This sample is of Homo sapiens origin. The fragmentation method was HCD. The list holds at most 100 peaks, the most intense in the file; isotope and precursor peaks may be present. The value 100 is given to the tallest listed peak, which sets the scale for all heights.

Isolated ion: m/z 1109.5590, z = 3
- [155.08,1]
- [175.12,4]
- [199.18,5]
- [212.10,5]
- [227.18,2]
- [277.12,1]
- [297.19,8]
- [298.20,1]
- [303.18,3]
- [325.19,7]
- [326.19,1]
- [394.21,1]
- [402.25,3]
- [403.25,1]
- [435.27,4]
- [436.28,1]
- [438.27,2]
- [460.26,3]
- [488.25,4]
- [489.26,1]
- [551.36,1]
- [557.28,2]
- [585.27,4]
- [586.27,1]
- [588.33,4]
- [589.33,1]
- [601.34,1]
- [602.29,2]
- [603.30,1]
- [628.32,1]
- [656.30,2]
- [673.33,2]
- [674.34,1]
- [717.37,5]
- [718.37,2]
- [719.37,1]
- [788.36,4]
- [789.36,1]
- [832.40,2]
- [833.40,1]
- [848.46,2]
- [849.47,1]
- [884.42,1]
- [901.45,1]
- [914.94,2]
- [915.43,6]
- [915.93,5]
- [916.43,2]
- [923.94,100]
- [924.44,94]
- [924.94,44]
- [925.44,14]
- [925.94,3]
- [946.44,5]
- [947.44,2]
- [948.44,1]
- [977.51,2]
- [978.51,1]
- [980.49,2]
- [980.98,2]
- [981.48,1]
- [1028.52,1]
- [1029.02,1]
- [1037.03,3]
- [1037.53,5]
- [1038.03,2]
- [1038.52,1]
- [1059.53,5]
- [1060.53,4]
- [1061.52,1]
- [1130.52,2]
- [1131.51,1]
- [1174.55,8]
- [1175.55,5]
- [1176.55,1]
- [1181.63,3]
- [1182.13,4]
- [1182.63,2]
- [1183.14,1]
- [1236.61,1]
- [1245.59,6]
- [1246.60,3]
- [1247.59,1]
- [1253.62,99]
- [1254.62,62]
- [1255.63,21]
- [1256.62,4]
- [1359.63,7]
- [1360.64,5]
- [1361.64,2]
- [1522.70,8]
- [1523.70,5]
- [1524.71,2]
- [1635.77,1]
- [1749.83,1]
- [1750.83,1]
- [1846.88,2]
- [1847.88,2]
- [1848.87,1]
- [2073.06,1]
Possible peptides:
1. [Acetyl]-LAWSPKEEDRIIPGGIYNADLNDEWVQR - very strong
Modified residues: acetylation on the N-terminus
Elemental formula: C149H224N40O47
Monoisotopic mass: 3325.6368 Da
Protein: Cystatin-SN (CST1, P01037)
Observed mass: 3325.655 Da
Residues the ladder does not order: L1-R10
Ion assignments: 155.08 int PG, 175.12 y1+, 199.18 int II-CO, 212.10 int PGG, 227.18 int II, 303.18 y2+, 325.19 int IPGG, 326.19 int IPGG 13C, 402.25 y3+, 403.25 y3+ 13C, 488.25 int PGGIY, 489.26 int PGGIY 13C, 588.33 y4+, 589.33 y4+ 13C, 602.29 int PGGIYN, 603.30 int PGGIYN 13C, 717.37 y5+, 718.37 y5+ 13C, 719.37 y5+ 13C2, 832.40 y6+, 833.40 y6+ 13C, 914.94 y16-H2O++, 915.43 y16-NH3++, 915.93 y16-NH3++ 13C, 916.43 y16-NH3++ 13C2, 923.94 y16++, 924.44 y16++ 13C, 924.94 y16++ 13C2, 925.44 y16++ 13C3, 946.44 y7+, 947.44 y7+ 13C, 948.44 y7+ 13C2, 980.49 y17++, 980.98 y17++ 13C, 981.48 y17++ 13C2, 1028.52 y18-NH3++, 1029.02 y18-NH3++ 13C, 1037.03 y18++, 1037.53 y18++ 13C, 1038.03 y18++ 13C2, 1038.52 y18++ 13C3, 1059.53 y8+, 1060.53 y8+ 13C, 1061.52 y8+ 13C2, 1174.55 y9+, 1175.55 y9+ 13C, 1176.55 y9+ 13C2, 1236.61 b10-H2O+, 1245.59 y10+, 1246.60 y10+ 13C, 1247.59 y10+ 13C2, 1359.63 y11+, 1360.64 y11+ 13C, 1361.64 y11+ 13C2, 1522.70 y12+, 1523.70 y12+ 13C, 1524.71 y12+ 13C2, 1635.77 y13+, 1749.83 y15+, 1750.83 y15+ 13C, 1846.88 y16+, 1847.88 y16+ 13C, 1848.87 y16+ 13C2, 2073.06 y18+